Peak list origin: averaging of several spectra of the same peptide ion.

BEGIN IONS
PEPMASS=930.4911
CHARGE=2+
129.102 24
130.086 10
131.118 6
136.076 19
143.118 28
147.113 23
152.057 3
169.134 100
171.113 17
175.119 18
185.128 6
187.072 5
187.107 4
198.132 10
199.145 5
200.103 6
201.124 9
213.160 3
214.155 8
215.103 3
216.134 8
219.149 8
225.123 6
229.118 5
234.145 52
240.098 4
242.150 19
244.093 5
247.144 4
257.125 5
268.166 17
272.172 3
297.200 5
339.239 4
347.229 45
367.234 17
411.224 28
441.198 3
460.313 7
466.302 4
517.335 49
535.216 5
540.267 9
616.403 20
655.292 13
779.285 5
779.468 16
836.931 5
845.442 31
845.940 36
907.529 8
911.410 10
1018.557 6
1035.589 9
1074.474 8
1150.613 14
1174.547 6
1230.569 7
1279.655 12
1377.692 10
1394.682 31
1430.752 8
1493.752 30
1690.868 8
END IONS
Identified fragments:
129.102,y1-H2O
130.086,y1-NH3
136.076,immonium Y
143.118,a2
147.113,y1
171.113,b2
187.107,internal VD-CO
199.145,internal VV
201.124,internal IS
215.103,internal VD
216.134,y2-H2O
234.145,y2
244.093,internal DQ
257.125,internal QQ
268.166,b3
339.239,a4
347.229,y3
367.234,b4
411.224,internal PVVD
460.313,y4
466.302,b5
517.335,y5
535.216,internal DQQY
540.267,internal PVVDE
616.403,y6
655.292,internal PVVDED
779.468,y7
836.931,y15-NH3^2
845.442,y15^2
845.940,y15^2 13C
907.529,y8
1018.557,y9-NH3
1035.589,y9
1150.613,y10
1279.655,y11
1394.682,y12
1493.752,y13
Sequences that fit:
1. AVPVVDEDQQYVGIISK (0.99)
PTMs: none
Molecular formula: C83H134N20O28
Share of listed intensity explained: 69%
Protein: Glycine betaine/proline betaine transport system ATP-binding protein ProV (proV, P14175)
Position in protein: 369-385
Species: Escherichia coli
Residues the ladder does not order: A1-V2

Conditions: organism=Escherichia coli. Precursors were fragmented using HCD.